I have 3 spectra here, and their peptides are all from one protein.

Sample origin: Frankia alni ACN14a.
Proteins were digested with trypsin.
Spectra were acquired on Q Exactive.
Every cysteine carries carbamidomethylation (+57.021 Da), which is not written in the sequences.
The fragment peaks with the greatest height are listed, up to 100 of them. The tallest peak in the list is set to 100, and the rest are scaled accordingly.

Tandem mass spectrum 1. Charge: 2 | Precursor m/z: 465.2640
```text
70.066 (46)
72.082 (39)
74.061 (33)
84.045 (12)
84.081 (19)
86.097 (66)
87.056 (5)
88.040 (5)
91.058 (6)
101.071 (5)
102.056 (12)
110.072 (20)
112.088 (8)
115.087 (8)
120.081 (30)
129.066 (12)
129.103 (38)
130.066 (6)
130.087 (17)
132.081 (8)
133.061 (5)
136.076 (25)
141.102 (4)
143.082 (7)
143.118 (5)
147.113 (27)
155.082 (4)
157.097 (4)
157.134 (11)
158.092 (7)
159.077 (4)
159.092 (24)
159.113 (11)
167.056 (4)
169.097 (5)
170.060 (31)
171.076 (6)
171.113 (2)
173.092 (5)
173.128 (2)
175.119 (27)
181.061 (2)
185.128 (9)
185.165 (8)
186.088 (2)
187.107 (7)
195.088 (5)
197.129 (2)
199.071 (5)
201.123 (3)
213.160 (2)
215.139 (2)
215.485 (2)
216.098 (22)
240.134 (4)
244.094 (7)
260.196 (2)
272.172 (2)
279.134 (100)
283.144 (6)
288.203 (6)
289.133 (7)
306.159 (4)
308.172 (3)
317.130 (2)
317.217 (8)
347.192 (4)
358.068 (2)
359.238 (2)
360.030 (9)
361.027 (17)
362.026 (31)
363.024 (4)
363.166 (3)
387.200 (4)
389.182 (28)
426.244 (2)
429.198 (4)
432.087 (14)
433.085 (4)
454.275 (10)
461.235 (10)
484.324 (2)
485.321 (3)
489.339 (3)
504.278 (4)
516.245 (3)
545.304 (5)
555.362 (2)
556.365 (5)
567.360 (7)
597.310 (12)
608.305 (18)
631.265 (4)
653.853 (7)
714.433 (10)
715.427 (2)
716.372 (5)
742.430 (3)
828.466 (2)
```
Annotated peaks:
74.061 a1
84.081 immonium K-NH3
86.097 immonium L/I
87.056 immonium N
110.072 immonium H
120.081 immonium F
129.103 y1-H2O
130.087 y1-NH3
147.113 y1
199.071 b2-NH3
216.098 b2
260.196 y2
308.172 int(LHG)
317.217 y3
363.166 b3
454.275 y4
567.360 y5
714.433 y6
828.466 y7
Leading candidate: TNFLHGIK, probability 99%

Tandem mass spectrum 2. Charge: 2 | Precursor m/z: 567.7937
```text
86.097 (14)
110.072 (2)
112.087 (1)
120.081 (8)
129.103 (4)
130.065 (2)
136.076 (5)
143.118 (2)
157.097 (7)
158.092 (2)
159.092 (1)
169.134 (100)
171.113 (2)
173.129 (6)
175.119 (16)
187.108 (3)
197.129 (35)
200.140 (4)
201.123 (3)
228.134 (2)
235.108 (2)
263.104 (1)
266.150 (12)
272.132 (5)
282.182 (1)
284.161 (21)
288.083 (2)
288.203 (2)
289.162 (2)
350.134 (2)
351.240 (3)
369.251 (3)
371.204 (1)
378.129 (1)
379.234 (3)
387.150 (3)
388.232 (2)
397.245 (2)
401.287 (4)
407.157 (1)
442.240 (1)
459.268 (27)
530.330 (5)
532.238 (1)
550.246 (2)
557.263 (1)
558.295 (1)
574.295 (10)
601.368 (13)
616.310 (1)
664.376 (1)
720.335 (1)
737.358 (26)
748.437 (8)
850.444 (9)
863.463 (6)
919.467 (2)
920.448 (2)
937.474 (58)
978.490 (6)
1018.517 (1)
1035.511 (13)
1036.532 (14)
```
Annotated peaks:
86.097 immonium L/I
112.087 immonium R-NH3
120.081 immonium F
129.103 a2
157.097 b2
158.092 y1-NH3
175.119 y1
288.083 int(GDD)
288.203 y2
378.129 int(DDF)
387.150 b4
401.287 y3
530.330 y4
601.368 y5
748.437 y6
863.463 y7
978.490 y8
1035.511 y9
Leading candidate: VGDDFAELLR, probability 99%

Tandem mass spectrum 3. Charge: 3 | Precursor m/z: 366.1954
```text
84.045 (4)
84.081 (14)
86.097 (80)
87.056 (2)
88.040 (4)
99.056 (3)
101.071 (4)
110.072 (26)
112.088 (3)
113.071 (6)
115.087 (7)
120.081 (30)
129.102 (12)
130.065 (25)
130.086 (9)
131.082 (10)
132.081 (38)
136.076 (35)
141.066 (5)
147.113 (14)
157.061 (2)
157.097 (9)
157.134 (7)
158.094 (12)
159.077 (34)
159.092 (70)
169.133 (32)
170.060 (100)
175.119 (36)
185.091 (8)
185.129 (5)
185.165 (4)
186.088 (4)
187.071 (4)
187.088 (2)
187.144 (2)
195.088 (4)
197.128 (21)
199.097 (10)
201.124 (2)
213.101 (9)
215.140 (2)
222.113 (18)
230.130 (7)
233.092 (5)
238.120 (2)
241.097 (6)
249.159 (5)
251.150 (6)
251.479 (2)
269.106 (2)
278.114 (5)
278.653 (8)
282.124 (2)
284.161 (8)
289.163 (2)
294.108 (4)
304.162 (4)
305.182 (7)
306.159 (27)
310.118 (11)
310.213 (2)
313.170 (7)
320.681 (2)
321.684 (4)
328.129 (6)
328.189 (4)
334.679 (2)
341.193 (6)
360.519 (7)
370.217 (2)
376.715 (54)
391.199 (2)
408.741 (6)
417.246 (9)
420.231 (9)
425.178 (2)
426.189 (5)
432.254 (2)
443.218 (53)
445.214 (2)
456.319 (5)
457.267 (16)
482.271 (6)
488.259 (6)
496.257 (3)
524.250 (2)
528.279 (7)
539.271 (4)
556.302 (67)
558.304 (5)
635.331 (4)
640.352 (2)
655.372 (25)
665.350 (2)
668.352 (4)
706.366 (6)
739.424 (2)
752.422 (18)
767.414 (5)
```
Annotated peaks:
86.097 immonium L/I
110.072 immonium H
112.088 immonium R-NH3
131.082 int(AS-CO)
141.066 int(AS-H2O)
157.097 int(SP-CO)
158.094 y1-NH3
159.077 int(AS)
159.092 immonium W
169.133 int(PV-CO)
175.119 y1
185.091 int(SP)
197.128 int(PV)
222.113 y3^2
230.130 a2
251.150 int(LH)
251.479 y6^3
269.106 int(HM)
278.653 y4^2
284.161 int(SPV)
306.159 y2
310.213 int(PVL)
328.189 y5^2
360.519 prec-NH3^3
376.715 y6^2
420.231 y7^2
426.189 y3-NH3
443.218 y3
539.271 y4-NH3
556.302 y4
655.372 y5
752.422 y6
Leading candidate: WASPVLHMR, probability 99%

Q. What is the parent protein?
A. Cytochrome P450 (FRAAL3377, Q0RKD7).

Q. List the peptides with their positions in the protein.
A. VGDDFAELLR (201-210), WASPVLHMR (295-303), TNFLHGIK (400-407).

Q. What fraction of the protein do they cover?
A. The protein has 420 residues and they cover 27 of them (6%).